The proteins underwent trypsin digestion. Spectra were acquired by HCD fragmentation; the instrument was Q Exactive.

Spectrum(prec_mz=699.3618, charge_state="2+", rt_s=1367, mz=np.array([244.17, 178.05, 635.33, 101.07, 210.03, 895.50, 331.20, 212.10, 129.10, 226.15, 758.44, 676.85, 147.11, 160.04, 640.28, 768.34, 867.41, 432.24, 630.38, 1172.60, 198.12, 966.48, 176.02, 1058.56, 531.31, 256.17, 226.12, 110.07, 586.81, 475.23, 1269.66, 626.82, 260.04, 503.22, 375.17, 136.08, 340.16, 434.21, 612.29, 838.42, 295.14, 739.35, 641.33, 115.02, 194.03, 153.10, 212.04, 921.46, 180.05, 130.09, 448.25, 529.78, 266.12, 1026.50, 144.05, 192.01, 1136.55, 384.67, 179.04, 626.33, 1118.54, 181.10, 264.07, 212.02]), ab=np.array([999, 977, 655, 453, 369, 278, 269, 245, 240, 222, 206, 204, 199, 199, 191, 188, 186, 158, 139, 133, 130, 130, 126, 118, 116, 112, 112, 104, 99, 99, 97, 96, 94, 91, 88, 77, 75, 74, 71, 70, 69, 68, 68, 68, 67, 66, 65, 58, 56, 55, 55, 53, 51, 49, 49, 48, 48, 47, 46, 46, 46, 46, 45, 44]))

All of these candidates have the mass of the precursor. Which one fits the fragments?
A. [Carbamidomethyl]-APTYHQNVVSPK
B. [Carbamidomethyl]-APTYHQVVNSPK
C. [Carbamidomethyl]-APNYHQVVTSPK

It is C, [Carbamidomethyl]-APNYHQVVTSPK. Matched b and y ions stand at 8 for A, 8 for B and 24 for C.

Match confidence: highly likely
Fragment annotation:
* 244.17 = y2
* 635.33 = y11++
* 101.07 = a1
* 895.50 = y8
* 331.20 = y3
* 212.10 = int PN
* 129.10 = y1-H2O
* 226.15 = y2-H2O
* 758.44 = y7
* 147.11 = y1
* 640.28 = b5
* 768.34 = b6
* 867.41 = b7
* 432.24 = y4
* 630.38 = y6
* 1172.60 = y10
* 198.12 = a2
* 966.48 = b8
* 1058.56 = y9
* 531.31 = y5
* 226.12 = b2
* 110.07 = imm H
* 586.81 = y10++
* 475.23 = b8-NH3++
* 1269.66 = y11
* 626.82 = y11-NH3++
* 503.22 = b4
* 375.17 = int PNY
* 136.08 = imm Y
* 340.16 = b3
* 434.21 = b7++
* 612.29 = a5
* 739.35 = int PNYHQV
* 130.09 = y1-NH3
* 448.25 = y8++
* 529.78 = y9++
* 266.12 = int HQ
* 1136.55 = b10-H2O
* 384.67 = b6++
* 626.33 = y11-H2O++